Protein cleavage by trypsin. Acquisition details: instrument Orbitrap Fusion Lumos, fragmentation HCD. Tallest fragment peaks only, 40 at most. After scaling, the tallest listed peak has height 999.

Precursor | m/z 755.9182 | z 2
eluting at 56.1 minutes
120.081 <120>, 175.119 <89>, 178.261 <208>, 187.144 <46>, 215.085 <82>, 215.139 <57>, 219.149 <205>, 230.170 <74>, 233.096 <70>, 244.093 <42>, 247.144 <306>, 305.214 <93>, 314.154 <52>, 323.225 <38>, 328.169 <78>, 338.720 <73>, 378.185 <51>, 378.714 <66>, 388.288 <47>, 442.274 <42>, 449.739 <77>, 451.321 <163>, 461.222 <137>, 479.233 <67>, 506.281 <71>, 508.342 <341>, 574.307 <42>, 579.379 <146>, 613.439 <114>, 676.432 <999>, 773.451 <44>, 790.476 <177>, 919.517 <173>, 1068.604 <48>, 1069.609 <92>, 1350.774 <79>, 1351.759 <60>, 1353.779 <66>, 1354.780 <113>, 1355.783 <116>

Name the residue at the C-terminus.
Lysine, symbol K.

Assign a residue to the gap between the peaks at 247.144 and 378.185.
Observed 131.041, residue mass 131.040, matched to methionine (M).

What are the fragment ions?
- 451.321: y1 +K(+304.21)
- 508.342: y2 +G
- 579.379: y3 +A
- 676.432: y4 +P
- 790.476: y5 +N
- 919.517: y6 +E
- 247.144: b2 +FV
- 378.185: b3 +M
- 479.233: b4 +T
- 773.451: y5-NH3
- 461.222: b4-H2O
- 574.307: b5-H2O
- 219.149: a2
- 187.144: int(TI-CO)
- 215.085: int(MT-H2O)
- 215.139: int(TI)
- 233.096: int(MT)
- 244.093: int(EN)
- 120.081: imm(F)
- 305.214: tag ion

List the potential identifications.
1. FVMTIENPAGK(+304.21) (99%)

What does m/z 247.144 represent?
m/z: 247.144 | Ion: b2 | Description: the first 2 residues (FV), charge 1+